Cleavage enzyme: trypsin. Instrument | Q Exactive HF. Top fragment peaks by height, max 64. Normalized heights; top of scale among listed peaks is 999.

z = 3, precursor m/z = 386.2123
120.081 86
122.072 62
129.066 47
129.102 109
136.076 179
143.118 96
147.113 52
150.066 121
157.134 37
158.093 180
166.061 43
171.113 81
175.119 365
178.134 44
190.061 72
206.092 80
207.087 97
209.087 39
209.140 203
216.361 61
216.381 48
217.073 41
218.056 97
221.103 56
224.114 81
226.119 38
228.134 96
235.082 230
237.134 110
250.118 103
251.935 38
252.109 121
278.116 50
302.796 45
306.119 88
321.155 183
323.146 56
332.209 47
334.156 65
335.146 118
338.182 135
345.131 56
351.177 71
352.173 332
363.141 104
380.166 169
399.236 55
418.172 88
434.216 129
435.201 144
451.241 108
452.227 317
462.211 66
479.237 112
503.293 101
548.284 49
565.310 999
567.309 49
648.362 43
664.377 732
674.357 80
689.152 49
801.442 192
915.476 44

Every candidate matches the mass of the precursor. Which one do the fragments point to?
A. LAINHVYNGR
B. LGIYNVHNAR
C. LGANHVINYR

C

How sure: almost certain, 99%
Peaks accounted for:
565.310 → y4
664.377 → y5
175.119 → y1
452.227 → y3
209.140 → internal HV-CO
801.442 → y6
321.155 → y2-NH3
158.093 → y1-NH3
136.076 → imm. Y
380.166 → internal GANH
435.201 → y3-NH3
338.182 → y2
434.216 → y3-H2O
252.109 → internal NH
237.134 → internal HV
228.134 → internal IN
143.118 → a2
171.113 → b2
224.114 → internal NH-CO
351.177 → internal NHV
323.146 → internal ANH
548.284 → y4-NH3
129.066 → internal GA
915.476 → y7